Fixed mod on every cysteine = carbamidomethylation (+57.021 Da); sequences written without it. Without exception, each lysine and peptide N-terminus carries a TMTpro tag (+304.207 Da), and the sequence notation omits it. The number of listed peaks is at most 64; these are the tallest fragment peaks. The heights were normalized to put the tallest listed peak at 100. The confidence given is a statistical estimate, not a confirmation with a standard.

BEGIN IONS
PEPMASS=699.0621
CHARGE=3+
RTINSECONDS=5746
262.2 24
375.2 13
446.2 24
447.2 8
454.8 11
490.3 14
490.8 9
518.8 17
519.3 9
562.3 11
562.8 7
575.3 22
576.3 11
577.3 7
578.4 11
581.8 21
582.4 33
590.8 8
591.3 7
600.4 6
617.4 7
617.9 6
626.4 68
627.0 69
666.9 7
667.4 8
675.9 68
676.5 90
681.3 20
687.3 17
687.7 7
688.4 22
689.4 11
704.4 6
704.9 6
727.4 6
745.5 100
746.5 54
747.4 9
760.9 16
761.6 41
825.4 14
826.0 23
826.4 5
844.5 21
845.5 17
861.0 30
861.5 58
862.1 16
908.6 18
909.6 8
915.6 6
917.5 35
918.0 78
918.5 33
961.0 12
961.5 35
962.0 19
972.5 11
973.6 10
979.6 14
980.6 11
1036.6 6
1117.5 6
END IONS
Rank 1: VLDLYAGSGAVGLEALSR
How sure: 99%
Modifications: only the fixed ones; Theoretical neutral mass: 2094.1646 Da; Mass error: -0.0 ppm; Bond coverage: 12 of 17; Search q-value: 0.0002; From protein: Ribosomal RNA small subunit methyltransferase D (KY5_5748, A0A291QGX7); Protein positions: 49-66; Residues whose order the peaks leave open: V1-Y5, V11-G12
Explained peaks: 745.5 y7 or b4, 918.0 b16++, 626.4 b10++, 675.9 y14++ or b11++, 861.0 b15++, 446.2 y4, 262.2 y2, 688.4 y6, 575.3 y5, 844.5 y8, 581.8 b9-H2O++, 908.6 b5, 760.9 b13++, 979.6 b6, 490.3 b6++, 825.4 b14++, 375.2 y3, 961.0 b17++, 972.5 y10, 980.6 b6 iso1, 576.3 y5 iso1, 454.8 b5++, 689.4 y6 iso1, 562.3 b8++, 909.6 b5 iso1, 590.8 b9++, 447.2 y4 iso1, 617.4 b10-H2O++, 915.6 y9, 704.9 b12++, 1036.6 b7

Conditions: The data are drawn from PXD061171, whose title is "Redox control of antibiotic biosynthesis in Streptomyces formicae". The sample material stems from Streptomyces formicae. Digestion: trypsin. The fragmentation method was CID, and the measurements were made on Orbitrap Eclipse. MS2 resolution: low (0.5 m/z tolerance).